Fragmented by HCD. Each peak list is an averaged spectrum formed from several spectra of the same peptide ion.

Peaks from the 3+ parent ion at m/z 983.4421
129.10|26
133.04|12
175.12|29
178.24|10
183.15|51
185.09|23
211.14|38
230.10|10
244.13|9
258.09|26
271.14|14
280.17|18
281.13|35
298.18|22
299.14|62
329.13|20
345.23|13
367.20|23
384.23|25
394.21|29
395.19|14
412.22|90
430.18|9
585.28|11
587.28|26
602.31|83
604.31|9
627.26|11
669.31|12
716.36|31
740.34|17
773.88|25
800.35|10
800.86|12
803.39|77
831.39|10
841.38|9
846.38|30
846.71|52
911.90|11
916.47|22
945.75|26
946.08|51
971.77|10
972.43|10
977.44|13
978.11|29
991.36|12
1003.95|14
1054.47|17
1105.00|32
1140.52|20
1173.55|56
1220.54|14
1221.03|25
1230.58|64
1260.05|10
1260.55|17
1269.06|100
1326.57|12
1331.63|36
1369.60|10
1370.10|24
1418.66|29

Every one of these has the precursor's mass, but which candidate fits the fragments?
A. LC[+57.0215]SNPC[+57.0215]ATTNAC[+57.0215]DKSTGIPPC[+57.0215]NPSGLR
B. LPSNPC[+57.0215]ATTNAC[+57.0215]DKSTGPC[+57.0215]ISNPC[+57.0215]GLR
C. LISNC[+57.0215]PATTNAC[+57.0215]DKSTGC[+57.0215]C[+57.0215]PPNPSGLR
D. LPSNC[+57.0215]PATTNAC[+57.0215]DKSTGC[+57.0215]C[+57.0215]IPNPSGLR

It's B: LPSNPC[+57.0215]ATTNAC[+57.0215]DKSTGPC[+57.0215]ISNPC[+57.0215]GLR. The matched b and y ions number 4 for A, 25 for B, 5 for C and 21 for D.

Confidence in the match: confident, 99%
Matched peaks:
| m/z | ion |
|---|---|
| 1269.06 | y23^2 |
| 412.22 | b4 |
| 602.31 | y5 |
| 803.39 | y7 |
| 1230.58 | y11 |
| 299.14 | int(PSN) |
| 1173.55 | y10 |
| 946.08 | y26^3 13C |
| 183.15 | a2 |
| 211.14 | b2 |
| 1331.63 | y12 |
| 281.13 | int(PSN-H2O) |
| 1105.00 | y20^2 |
| 716.36 | y6 |
| 1418.66 | y13 |
| 394.21 | b4-H2O |
| 175.12 | y1 |
| 587.28 | y10^2 |
| 258.09 | int(PC[+57.0215]) |
| 945.75 | y26^3 |
| 1221.03 | y22^2 13C |
| 773.88 | y14^2 |
| 384.23 | a4 |
| 1370.10 | y25^2 13C |
| 185.09 | int(PS) |
| 916.47 | y8 |
| 298.18 | b3 |
| 329.13 | int(PC[+57.0215]A) |
| 1140.52 | y21^2 |
| 280.17 | b3-H2O |
| 1054.47 | y19^2 |
| 740.34 | b7 |
| 1260.55 | y23-NH3^2 |
| 1003.95 | y18^2 |
| 1220.54 | y22^2 |
| 395.19 | b4-NH3 |
| 977.44 | precursor-H2O^3 |
| 345.23 | y3 |
| 669.31 | b6 |
| 800.86 | b15-H2O^2 13C |
| 133.04 | Imm-C(cam) |
| 627.26 | int(PSNPC[+57.0215]A) |
| 585.28 | y5-NH3 |
| 1369.60 | y25^2 |
| 831.39 | y15^2 |
| 230.10 | int(PC[+57.0215]-CO) |
| 800.35 | b15-H2O^2 |
| 1260.05 | y23-H2O^2 |
| 430.18 | int(PC[+57.0215]AT) |
| 244.13 | int(DK) |